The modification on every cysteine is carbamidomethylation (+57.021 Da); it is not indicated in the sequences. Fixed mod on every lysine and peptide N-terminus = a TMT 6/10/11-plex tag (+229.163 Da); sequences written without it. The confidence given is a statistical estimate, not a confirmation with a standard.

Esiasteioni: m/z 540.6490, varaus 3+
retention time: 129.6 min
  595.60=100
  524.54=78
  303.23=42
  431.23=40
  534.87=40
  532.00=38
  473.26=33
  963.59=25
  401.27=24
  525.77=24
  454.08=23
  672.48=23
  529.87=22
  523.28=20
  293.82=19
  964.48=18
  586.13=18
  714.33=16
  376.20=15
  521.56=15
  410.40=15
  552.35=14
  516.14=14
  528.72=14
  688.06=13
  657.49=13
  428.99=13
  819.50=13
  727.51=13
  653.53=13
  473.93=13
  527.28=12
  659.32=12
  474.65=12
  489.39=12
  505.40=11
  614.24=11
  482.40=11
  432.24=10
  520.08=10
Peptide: TVELFSGIIQGAR
Match confidence: 0.99
Competing matches: -
Formula: C70[13C]4H123N18[15N]O21
Monoisotopic mass: 1618.9245 Da
Precursor error: +0.4 ppm
Share of listed intensity explained: 53%
Bond coverage: 7 of 12
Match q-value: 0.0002
Taxon: Paratrimastix pyriformis
Neutral mass: 1618.925 Da
Stretches of unproven order: T1-L4, A12-R13
Peak annotations: y3 = 303.23; y4 = 431.23; y6 = 657.49; y8²⁺ = 401.27; b4 = 672.48; b5 = 819.50; b6²⁺ = 454.08; b7 = 963.59; b7²⁺ = 482.40; b9²⁺ = 595.60; b11²⁺ = 688.06; b7-H2O²⁺ = 473.26; b8-H2O²⁺ = 529.87; y7 or b12-H2O²⁺ = 714.33; prec-H2O³⁺ = 534.87; y4+i = 432.24; b7+i = 964.48

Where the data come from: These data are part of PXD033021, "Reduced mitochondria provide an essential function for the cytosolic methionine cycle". The sample was sourced from Paratrimastix pyriformis. Conditions of this sample: material: cells; tmt channels: differential centrifugation subcellular fractions (LOPIT). The protein sample was treated with trypsin for digestion. Instrument: Orbitrap Fusion, CID. The fragment scans are low resolution (about ±0.5 m/z).